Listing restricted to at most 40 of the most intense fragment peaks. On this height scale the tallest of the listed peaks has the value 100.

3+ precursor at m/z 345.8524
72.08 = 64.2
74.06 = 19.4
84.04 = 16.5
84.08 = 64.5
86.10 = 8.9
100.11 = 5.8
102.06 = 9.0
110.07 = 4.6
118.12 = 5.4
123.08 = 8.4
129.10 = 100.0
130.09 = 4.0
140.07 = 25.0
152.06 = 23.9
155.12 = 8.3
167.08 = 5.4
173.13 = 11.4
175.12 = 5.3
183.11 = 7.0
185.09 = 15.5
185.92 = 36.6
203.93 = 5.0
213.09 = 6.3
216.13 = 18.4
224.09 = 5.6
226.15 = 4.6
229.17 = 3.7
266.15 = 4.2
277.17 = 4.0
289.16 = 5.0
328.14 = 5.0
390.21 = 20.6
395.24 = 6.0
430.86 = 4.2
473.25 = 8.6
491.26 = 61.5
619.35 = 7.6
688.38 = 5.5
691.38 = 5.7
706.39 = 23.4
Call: ETVSKTTNR - 0.99
Modifications: none | Explained intensity: 49% | Bonds covered: 6 of 8 | Protein's organism: Homo sapiens | Precursor neutral mass: 1034.535 Da | Stretches of unproven order: E1-V3
Assigned peaks: immonium V = 72.08, immonium T = 74.06, immonium E-H2O = 84.04, immonium K-NH3 = 84.08, a1 = 102.06, y1 = 175.12, b2-H2O = 213.09, y2 = 289.16, y3 = 390.21, y4-H2O = 473.25, y4 = 491.26, y5 = 619.35, y6-H2O = 688.38, y6 = 706.39

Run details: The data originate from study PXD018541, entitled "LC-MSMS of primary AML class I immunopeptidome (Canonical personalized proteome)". Species: Homo sapiens. The study sought tumor-specific antigens for an anti-leukemia vaccine by deep profiling of MHC class I-presented peptides from primary acute myeloid leukemia samples of 19 patients. Immunopeptidomes were searched against personalized canonical proteomes derived from each patient's RNA sequencing. One patient sample was expanded as a xenograft tumor in immunodeficient mice. Experimental condition: material: leukemic blasts; clinical group: acute myeloid leukemia; extract: MHC class I peptides. No enzymatic digestion preceded the measurement of these peptides. Instrument | Q Exactive HF.